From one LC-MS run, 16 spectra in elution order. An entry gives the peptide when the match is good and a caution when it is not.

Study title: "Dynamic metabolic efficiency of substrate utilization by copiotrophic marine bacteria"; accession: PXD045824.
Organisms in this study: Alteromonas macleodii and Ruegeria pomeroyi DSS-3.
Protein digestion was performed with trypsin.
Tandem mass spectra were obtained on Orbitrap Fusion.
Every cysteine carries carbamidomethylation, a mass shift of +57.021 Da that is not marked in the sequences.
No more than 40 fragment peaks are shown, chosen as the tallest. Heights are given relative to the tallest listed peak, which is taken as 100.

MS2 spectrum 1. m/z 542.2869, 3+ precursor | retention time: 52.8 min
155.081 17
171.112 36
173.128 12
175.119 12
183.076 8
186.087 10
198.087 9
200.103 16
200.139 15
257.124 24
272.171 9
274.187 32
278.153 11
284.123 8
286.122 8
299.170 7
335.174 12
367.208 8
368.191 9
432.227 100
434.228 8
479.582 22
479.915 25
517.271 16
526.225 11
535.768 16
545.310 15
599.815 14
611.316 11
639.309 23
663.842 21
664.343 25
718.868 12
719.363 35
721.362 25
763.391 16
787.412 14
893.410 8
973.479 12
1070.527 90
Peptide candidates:
1. VAQGAKPGEGGQLPGMK (confidence 99%)
Chemical formula: C69H117N21O22S
Calculated mass: 1623.8403 Da
Precursor error: -0.9 ppm
Intensity explained: 70%
Organism: Ruegeria pomeroyi
Fragment ions: {"int. PG": 155.08, "b(2)": 171.11, "int. QG": 186.09, "int. AQ": 200.10, "int. AK": 200.14, "int. AQG": 257.12, "y(2)": 278.15, "int. PGE": 284.12, "int. PGM": 286.12, "b(3)": 299.17, "y(3)": 335.17, "y(4)": 432.23, "int. PGEGGQ": 526.23, "y(11)++": 535.77, "y(5)": 545.31, "y(12)++": 599.82, "y(14)++": 663.84, "y(14)++ isotope": 664.34, "y(15)-H2O++": 718.87, "y(15)-NH3++": 719.36, "y(16)++": 763.39, "y(8)": 787.41, "y(10)": 973.48, "y(11)": 1070.53}

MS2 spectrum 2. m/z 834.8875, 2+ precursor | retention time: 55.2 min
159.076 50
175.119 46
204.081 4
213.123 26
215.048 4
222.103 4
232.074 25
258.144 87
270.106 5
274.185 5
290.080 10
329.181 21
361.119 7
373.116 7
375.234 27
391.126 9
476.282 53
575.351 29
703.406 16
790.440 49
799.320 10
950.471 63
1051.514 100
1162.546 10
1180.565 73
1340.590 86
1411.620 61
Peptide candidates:
1. SAVACETCSQVTTVR (confidence 99%)
Chemical formula: C65H113N21O26S2
Calculated mass: 1667.7607 Da
Precursor error: -0.2 ppm
Intensity explained: 94%
Organism: Ruegeria pomeroyi
Fragment ions: {"b(2)": 159.08, "y(1)": 175.12, "int. AC-CO": 204.08, "int. AC": 232.07, "b(3)": 258.14, "y(2)": 274.19, "int. CE": 290.08, "b(4)": 329.18, "int. ACE": 361.12, "int. CET-H2O": 373.12, "y(3)": 375.23, "int. CET": 391.13, "y(4)": 476.28, "y(5)": 575.35, "y(6)": 703.41, "y(7)": 790.44, "y(8)": 950.47, "y(9)": 1051.51, "y(10)-H2O": 1162.55, "y(10)": 1180.57, "y(11)": 1340.59, "y(12)": 1411.62}

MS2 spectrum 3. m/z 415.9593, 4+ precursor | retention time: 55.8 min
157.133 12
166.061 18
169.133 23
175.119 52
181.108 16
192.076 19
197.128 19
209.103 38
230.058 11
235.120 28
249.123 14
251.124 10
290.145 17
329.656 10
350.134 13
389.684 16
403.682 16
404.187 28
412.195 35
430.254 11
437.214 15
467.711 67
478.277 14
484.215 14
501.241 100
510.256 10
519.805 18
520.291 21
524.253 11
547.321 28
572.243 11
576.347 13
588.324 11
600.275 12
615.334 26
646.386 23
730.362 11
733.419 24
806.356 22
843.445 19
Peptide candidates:
1. FESHAPHQILPNDR (confidence 99%)
Chemical formula: C73H109N23O22
Calculated mass: 1659.8118 Da
Precursor error: -2.2 ppm
Intensity explained: 51%
Organism: Ruegeria pomeroyi
Fragment ions: {"y(1)": 175.12, "int. HA-CO": 181.11, "int. HA": 209.10, "int. PH": 235.12, "a(2)": 249.12, "y(4)++": 251.12, "y(2)": 290.15, "b(7)++": 403.68, "y(3)": 404.19, "b(8)++": 467.71, "y(4)-NH3": 484.22, "y(4)": 501.24, "b(9)++": 524.25, "b(5)": 572.24, "b(7)": 806.36}

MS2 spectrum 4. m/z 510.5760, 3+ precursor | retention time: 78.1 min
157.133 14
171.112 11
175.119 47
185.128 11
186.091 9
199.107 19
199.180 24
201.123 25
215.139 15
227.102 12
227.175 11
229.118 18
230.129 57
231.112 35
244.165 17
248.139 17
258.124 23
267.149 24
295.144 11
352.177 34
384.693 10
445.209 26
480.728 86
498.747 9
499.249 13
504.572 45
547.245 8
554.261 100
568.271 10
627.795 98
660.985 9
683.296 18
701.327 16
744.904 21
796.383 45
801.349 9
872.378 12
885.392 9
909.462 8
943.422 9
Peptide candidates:
1. QFFFAADRENER (confidence 99%)
Chemical formula: C68H96N20O21
Calculated mass: 1528.7059 Da
Precursor error: +0.2 ppm
Intensity explained: 57%
Organism: Ruegeria pomeroyi
Fragment ions: {"y(1)": 175.12, "a(2)": 248.14, "b(2)-H2O": 258.12, "int. FF-CO": 267.15, "int. FF": 295.14, "y(5)++": 352.18, "y(7)++": 445.21, "y(8)++": 480.73, "precursor-H2O+++": 504.57, "y(4)": 547.25, "y(9)++": 554.26, "y(10)++": 627.80, "y(11)++": 701.33, "y(6)-NH3": 801.35, "y(7)-NH3": 872.38, "y(8)-NH3": 943.42}

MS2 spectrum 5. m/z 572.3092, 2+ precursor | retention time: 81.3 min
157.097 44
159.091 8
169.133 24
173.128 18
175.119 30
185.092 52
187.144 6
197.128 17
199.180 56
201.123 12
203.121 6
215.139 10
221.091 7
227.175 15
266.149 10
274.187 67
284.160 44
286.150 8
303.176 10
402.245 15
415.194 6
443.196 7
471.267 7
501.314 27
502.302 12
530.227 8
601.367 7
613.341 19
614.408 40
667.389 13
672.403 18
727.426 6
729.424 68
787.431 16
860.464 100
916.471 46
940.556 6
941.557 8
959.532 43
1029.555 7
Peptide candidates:
1. SPVMDIVVQR (confidence 90%)
Chemical formula: C49H86N14O15S
Calculated mass: 1142.6118 Da
Precursor error: -6.9 ppm
Intensity explained: 56%
Organism: Ruegeria pomeroyi
Fragment ions: {"a(2)": 157.10, "int. PV-CO": 169.13, "y(1)": 175.12, "b(2)": 185.09, "int. PV": 197.13, "b(3)-H2O": 266.15, "b(3)": 284.16, "y(2)-NH3": 286.15, "y(2)": 303.18, "y(3)": 402.25, "int. PVMD": 443.20, "y(8)-H2O++": 471.27, "y(4)": 501.31, "b(5)": 530.23, "y(6)": 729.42, "y(7)": 860.46, "y(8)": 959.53}

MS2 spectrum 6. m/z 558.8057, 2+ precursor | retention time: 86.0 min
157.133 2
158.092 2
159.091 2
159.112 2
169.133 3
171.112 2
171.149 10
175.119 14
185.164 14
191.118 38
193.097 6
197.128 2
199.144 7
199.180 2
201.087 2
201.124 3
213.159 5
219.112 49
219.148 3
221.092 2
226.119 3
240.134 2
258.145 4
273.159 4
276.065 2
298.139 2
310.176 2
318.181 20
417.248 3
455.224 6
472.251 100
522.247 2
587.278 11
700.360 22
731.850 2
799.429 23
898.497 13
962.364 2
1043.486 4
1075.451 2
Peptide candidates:
1. AFVVLDPAER (confidence 99%)
Chemical formula: C51H81N13O15
Calculated mass: 1115.5975 Da
Precursor error: -0.6 ppm
Intensity explained: 85%
Organism: Ruegeria pomeroyi
Fragment ions: {"y(1)-NH3": 158.09, "int. VV-CO": 171.15, "y(1)": 175.12, "int. VL-CO": 185.16, "a(2)": 191.12, "int. VV": 199.14, "int. AE": 201.09, "int. VL": 213.16, "b(2)": 219.11, "int. PAE": 298.14, "b(3)": 318.18, "b(4)": 417.25, "y(4)-NH3": 455.22, "y(4)": 472.25, "y(5)": 587.28, "y(6)": 700.36, "y(7)": 799.43, "y(8)": 898.50}

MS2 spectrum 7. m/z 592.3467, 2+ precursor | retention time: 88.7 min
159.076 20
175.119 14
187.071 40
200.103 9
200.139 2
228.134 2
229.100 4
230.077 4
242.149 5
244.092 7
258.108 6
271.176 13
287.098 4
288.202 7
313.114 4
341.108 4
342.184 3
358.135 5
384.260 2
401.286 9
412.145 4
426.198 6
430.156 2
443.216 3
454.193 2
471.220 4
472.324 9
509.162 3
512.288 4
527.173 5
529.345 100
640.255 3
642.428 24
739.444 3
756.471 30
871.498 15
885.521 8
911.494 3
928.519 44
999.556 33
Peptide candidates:
1. AAGVPMIVAINK (confidence 60%)
2. VAAGGLAREAIR (confidence 5%)
The evidence is split between these peptides.
Fragment ions, taking the likeliest candidate: {"b(3)": 200.10, "y(8)": 885.52}
Further peaks fit a co-eluting peptide: GEAGDNIGALLR, 2+, precursor 593.31. Ions: y(1) 175.12, b(2) 187.07, b(3) 258.11, y(2) 288.20, y(3) 401.29, b(5) 430.16, y(4) 472.32, y(5) 529.35, y(6) 642.43, y(7) 756.47, y(8) 871.50, y(9) 928.52, y(10) 999.56

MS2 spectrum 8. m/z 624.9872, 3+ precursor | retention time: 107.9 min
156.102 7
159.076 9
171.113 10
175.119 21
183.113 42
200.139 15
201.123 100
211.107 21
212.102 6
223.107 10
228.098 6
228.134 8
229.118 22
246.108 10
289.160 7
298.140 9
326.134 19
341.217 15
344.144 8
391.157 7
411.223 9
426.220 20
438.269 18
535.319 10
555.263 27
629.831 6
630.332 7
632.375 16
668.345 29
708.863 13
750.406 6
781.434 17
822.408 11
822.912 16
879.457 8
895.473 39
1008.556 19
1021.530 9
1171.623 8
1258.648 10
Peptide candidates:
1. EVDISASYLNLIEHNR (confidence 99%)
Chemical formula: C81H129N23O28
Calculated mass: 1871.9377 Da
Precursor error: +1.1 ppm
Intensity explained: 73%
Organism: Ruegeria pomeroyi
Fragment ions: {"int. SA": 159.08, "y(1)": 175.12, "int. LN-CO": 200.14, "a(2)": 201.12, "b(2)-H2O": 211.11, "int. SAS-H2O": 228.10, "int. LN": 228.13, "b(2)": 229.12, "int. SAS": 246.11, "y(2)": 289.16, "b(3)-H2O": 326.13, "int. LNL": 341.22, "b(3)": 344.14, "y(3)": 426.22, "y(4)": 555.26, "y(10)++": 629.83, "y(10)++ isotope": 630.33, "y(5)": 668.35, "y(12)++": 708.86, "y(6)": 781.43, "y(14)++": 822.91, "y(7)": 895.47, "y(8)": 1008.56, "y(9)": 1171.62, "y(10)": 1258.65}

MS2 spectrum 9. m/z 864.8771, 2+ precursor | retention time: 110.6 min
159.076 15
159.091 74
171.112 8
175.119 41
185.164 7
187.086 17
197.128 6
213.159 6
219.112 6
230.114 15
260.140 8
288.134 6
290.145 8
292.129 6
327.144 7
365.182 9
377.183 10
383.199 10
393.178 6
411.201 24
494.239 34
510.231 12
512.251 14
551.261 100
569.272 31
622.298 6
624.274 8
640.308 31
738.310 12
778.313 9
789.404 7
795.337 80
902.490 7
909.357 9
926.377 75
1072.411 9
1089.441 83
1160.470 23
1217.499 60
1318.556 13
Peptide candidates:
1. [Gln->pyro-Glu]-QLWTGAYMGNNGYDR (confidence 99%)
Chemical formula: C76H105N21O24S
Calculated mass: 1727.7362 Da
Precursor error: +2.0 ppm
Intensity explained: 90%
Organism: Ruegeria pomeroyi
Fragment ions: {"int. TG": 159.08, "Imm-W": 159.09, "y(1)": 175.12, "a(2)": 197.13, "int. TGA": 230.11, "int. WT-CO": 260.14, "int. WT": 288.13, "y(2)": 290.15, "int. GAY": 292.13, "int. TGAY": 393.18, "b(3)": 411.20, "b(4)-H2O": 494.24, "y(4)": 510.23, "b(4)": 512.25, "b(5)-H2O": 551.26, "b(5)": 569.27, "b(6)-H2O": 622.30, "y(5)": 624.27, "b(6)": 640.31, "y(6)": 738.31, "y(7)-NH3": 778.31, "y(7)": 795.34, "y(8)-NH3": 909.36, "y(8)": 926.38, "y(9)-NH3": 1072.41, "y(9)": 1089.44, "y(10)": 1160.47, "y(11)": 1217.50, "y(12)": 1318.56}

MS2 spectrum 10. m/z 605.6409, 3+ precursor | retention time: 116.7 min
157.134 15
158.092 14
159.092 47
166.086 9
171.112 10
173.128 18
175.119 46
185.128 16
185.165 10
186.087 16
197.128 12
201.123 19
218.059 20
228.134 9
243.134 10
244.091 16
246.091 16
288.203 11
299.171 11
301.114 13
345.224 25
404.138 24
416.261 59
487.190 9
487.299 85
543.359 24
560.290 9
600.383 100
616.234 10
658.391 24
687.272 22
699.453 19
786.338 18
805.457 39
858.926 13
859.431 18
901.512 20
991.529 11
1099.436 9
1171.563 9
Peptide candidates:
1. AGGDWEAVQDSVLAAGLR (confidence 99%)
Chemical formula: C78H123N23O27
Calculated mass: 1813.8959 Da
Precursor error: +2.7 ppm
Intensity explained: 68%
Fragment ions: {"int. LA-CO": 157.13, "a(3)": 158.09, "Imm-W": 159.09, "int. AV": 171.11, "y(1)": 175.12, "int. LA": 185.13, "b(3)": 186.09, "int. VQ": 228.13, "int. QD": 244.09, "y(2)": 288.20, "int. AVQ": 299.17, "b(4)": 301.11, "y(3)": 345.22, "y(4)": 416.26, "b(5)": 487.19, "y(5)": 487.30, "y(6)": 600.38, "b(6)": 616.23, "b(7)": 687.27, "y(7)": 699.45, "b(8)": 786.34, "y(9)": 901.51, "b(11)-NH3": 1099.44}
Further peaks fit a co-eluting peptide: CGWFDAALLR, 2+, precursor 604.80. Ions: b(2) 218.06, b(3) 404.14, y(5) 543.36, y(6) 658.39, y(7) 805.46, y(8) 991.53

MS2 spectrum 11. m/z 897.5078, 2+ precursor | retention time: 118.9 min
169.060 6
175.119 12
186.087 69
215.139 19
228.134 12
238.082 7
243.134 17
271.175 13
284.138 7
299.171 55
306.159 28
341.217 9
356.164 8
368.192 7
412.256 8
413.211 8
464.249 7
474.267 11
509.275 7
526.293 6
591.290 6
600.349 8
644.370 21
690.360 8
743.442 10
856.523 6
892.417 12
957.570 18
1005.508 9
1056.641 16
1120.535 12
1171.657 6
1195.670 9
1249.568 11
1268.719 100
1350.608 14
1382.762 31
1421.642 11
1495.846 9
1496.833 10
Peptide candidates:
1. ANILNPDVTLVGIGIER (confidence 99%)
Chemical formula: C79H136N22O25
Calculated mass: 1793.0047 Da
Precursor error: -2.0 ppm
Intensity explained: 72%
Organism: Ruegeria pomeroyi
Fragment ions: {"b(2)-NH3": 169.06, "y(1)": 175.12, "b(2)": 186.09, "int. TL": 215.14, "int. NI": 228.13, "int. IE": 243.13, "a(3)": 271.18, "b(3)": 299.17, "int. NIL": 341.22, "b(4)": 412.26, "y(4)": 474.27, "b(5)-NH3": 509.28, "b(5)": 526.29, "y(6)": 644.37, "y(7)": 743.44, "y(8)": 856.52, "y(9)": 957.57, "y(10)": 1056.64, "y(11)": 1171.66, "y(12)": 1268.72, "y(13)": 1382.76, "y(14)": 1495.85}

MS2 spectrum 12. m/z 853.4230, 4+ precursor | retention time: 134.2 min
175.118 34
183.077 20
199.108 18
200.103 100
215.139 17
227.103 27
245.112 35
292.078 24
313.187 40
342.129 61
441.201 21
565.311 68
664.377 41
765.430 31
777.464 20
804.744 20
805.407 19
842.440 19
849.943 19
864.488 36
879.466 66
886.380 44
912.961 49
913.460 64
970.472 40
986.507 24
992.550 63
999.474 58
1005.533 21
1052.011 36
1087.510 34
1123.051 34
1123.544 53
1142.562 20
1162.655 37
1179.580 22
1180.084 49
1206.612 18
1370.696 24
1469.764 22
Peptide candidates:
1. MAEAFHAAGIPEDVFQNIVLDHDTTAELISR (confidence 90%)
Chemical formula: C150H232N40O49S
Calculated mass: 3409.6613 Da
Precursor error: +0.5 ppm
Intensity explained: 44%
Organism: Ruegeria pomeroyi
Fragment ions: {"y(1)": 175.12, "int. AAG": 200.10, "int. AAGI": 313.19, "int. PED": 342.13, "int. PEDV": 441.20, "y(21)+++": 804.74, "y(22)+++": 842.44, "b(9)": 886.38, "y(16)++": 912.96, "y(16)++ isotope": 913.46, "y(17)++": 986.51, "b(10)": 999.47, "y(9)": 1005.53, "y(10)": 1142.56, "y(21)++": 1206.61, "y(12)": 1370.70, "y(13)": 1469.76}

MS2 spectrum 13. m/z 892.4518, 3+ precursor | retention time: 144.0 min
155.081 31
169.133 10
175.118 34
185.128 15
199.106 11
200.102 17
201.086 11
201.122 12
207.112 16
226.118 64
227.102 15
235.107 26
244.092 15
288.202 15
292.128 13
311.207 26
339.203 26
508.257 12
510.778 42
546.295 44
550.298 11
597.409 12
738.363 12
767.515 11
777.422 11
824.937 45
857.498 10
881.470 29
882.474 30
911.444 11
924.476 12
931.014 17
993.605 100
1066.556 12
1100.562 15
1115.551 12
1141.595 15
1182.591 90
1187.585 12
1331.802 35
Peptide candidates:
1. EAVHIPPLYAAEMAPYLAMVGEFR (confidence 90%)
Chemical formula: C124H187N29O33S2
Calculated mass: 2674.3288 Da
Precursor error: +1.8 ppm
Intensity explained: 35%
Organism: Ruegeria pomeroyi
Fragment ions: {"y(1)": 175.12, "b(2)": 201.09, "y(3)++": 226.12, "y(4)": 508.26, "b(9)++": 510.78, "b(10)++": 546.30, "b(5)": 550.30, "y(6)": 738.36, "b(8)": 857.50, "y(10)": 1182.59}
Further peaks fit a co-eluting peptide: IDWIATCLAEAVPGALPEVAPVILR, 3+, precursor 892.16. Ions: y(2) 288.20, y(5) 597.41, y(7) 767.52, y(9) 993.61, y(13) 1331.80

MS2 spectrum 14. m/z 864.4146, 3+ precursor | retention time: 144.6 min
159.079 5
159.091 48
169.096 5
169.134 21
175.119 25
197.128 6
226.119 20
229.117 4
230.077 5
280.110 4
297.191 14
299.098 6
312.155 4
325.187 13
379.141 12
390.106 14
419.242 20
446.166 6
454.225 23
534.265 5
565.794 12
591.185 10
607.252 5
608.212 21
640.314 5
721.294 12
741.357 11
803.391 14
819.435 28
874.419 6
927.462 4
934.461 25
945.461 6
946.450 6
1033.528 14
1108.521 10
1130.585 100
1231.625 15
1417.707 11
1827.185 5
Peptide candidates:
1. NDCFALPAGVEWTPVDTALDMLR (confidence 99%)
Chemical formula: C114H175N29O36S2
Calculated mass: 2590.2196 Da
Precursor error: +0.9 ppm
Intensity explained: 82%
Organism: Ruegeria pomeroyi
Fragment ions: {"Imm-W": 159.09, "int. PA": 169.10, "int. PV-CO": 169.13, "y(1)": 175.12, "int. PV": 197.13, "int. PAG": 226.12, "int. VE": 229.12, "b(2)": 230.08, "int. PVD": 312.16, "int. PAGV": 325.19, "int. CFA": 379.14, "b(3)": 390.11, "y(3)": 419.24, "int. PAGVE": 454.23, "y(4)": 534.27, "y(10)++": 565.79, "b(5)-NH3": 591.19, "b(5)": 608.21, "b(6)": 721.29, "y(7)": 819.44, "y(17)-NH3++": 927.46, "y(8)": 934.46, "y(9)": 1033.53, "y(10)": 1130.59, "y(11)": 1231.63, "y(12)": 1417.71}
Further peaks fit a co-eluting peptide: RIDPVIEDVEDSLYAAGEAIEER, 3+, precursor 863.76. Ions: y(7) 803.39, y(8) 874.42, y(9) 945.46, y(10) 1108.52

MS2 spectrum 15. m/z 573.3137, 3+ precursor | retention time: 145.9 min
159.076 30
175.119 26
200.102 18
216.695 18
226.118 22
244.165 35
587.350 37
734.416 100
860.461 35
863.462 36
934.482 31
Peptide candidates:
1. AQFPQLVAEFADILR (confidence 90%)
Chemical formula: C80H124N20O22
Calculated mass: 1716.9199 Da
Precursor error: -0.4 ppm
Intensity explained: 62%
Organism: Ruegeria pomeroyi
Fragment ions: {"y(1)": 175.12, "b(2)": 200.10, "int. PQ": 226.12, "y(5)": 587.35, "y(6)": 734.42, "y(7)": 863.46}

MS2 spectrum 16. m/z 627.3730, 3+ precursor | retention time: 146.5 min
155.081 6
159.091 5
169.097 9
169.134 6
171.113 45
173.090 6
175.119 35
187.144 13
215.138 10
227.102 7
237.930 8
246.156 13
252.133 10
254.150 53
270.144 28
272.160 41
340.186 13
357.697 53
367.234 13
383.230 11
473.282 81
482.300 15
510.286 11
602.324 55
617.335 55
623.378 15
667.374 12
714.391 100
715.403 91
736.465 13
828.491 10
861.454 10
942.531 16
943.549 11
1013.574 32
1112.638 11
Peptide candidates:
1. IGLPEILLGIFPGGGGTIR (confidence 90%)
Chemical formula: C88H146N22O23
Calculated mass: 1879.0931 Da
Precursor error: +2.2 ppm
Intensity explained: 38%
Organism: Ruegeria pomeroyi
Fragment ions: {"b(2)": 171.11, "y(1)": 175.12, "int. LPE": 340.19, "y(8)++": 357.70, "b(5)": 510.29, "y(7)": 617.34, "b(6)": 623.38, "y(8)": 714.39, "b(7)": 736.47, "y(9)": 861.45}
Further peaks fit a co-eluting peptide: AVTIPATIVANILEGAVAR, 3+, precursor 627.04. Ions: y(2) 246.16, b(3) 272.16, y(5) 473.28, b(5) 482.30, y(6) 602.32, y(7) 715.40, y(8) 828.49, y(9) 942.53, y(10) 1013.57, y(11) 1112.64